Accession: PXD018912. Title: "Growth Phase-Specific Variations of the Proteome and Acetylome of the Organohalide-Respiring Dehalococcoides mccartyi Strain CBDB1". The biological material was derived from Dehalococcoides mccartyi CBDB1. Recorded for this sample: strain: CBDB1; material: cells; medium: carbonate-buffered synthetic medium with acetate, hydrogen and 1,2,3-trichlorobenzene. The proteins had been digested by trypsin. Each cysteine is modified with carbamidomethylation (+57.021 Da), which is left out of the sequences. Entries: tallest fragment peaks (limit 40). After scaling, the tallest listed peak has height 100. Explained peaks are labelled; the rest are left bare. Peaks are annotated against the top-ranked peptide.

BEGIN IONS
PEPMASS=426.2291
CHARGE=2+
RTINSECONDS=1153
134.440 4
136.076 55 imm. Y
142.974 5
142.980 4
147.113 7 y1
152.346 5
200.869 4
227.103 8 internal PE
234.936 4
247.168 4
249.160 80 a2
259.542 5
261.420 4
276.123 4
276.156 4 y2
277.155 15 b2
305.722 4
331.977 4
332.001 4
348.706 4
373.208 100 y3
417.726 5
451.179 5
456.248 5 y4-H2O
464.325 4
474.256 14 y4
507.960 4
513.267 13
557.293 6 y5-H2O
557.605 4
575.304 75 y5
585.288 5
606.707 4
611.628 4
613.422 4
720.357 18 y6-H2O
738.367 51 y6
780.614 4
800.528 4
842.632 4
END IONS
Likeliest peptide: LYTTPEK, 0.99
Elemental formula: C39H62N8O13; Precursor error: +0.0 ppm; Intensity explained: 78%; Bond coverage: 6 of 6; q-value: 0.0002; Source protein: CO-methylating acetyl-CoA synthase (codH, A0A916KM69); Protein's organism: Dehalococcoides mccartyi; Order not shown by the fragments: none